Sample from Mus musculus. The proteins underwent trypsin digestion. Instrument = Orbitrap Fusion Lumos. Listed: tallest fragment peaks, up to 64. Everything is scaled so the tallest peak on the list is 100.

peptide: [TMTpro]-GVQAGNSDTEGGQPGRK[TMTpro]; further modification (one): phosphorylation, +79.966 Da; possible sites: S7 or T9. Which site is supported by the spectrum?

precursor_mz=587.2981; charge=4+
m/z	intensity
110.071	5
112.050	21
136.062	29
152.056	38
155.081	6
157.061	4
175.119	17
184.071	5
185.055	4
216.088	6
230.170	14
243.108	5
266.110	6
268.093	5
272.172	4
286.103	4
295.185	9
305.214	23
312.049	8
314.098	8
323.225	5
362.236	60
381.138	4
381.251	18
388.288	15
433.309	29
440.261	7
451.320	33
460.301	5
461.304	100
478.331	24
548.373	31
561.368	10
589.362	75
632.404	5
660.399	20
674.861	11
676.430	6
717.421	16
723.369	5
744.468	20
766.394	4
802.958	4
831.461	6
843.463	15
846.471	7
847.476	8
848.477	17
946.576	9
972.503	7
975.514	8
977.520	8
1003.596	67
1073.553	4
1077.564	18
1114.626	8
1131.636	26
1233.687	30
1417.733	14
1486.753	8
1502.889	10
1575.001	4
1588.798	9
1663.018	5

y10^2 at 674.861 and y9 at 1233.687 will fit S7 but will not fit T9. [TMTpro]-GVQAGNS[Phospho]DTEGGQPGRK[TMTpro], with S7 as the site.

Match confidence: probable
Identified fragments:
int PG 155.08
int AGN 243.11
whole tag 305.21
b1 362.24
y4^2 381.25
a2 433.31
y1 451.32
b2 461.30
a3 561.37
b3 589.36
a4 632.40
b4 660.40
y10^2 674.86
b5 717.42
y4-NH3 744.47
y12-H3PO4^2 766.39
b6 831.46
y6 946.58
y7 1003.60
y8-H2O 1114.63
y9 1233.69
y11-H3PO4 1417.73
y13-H3PO4 1588.80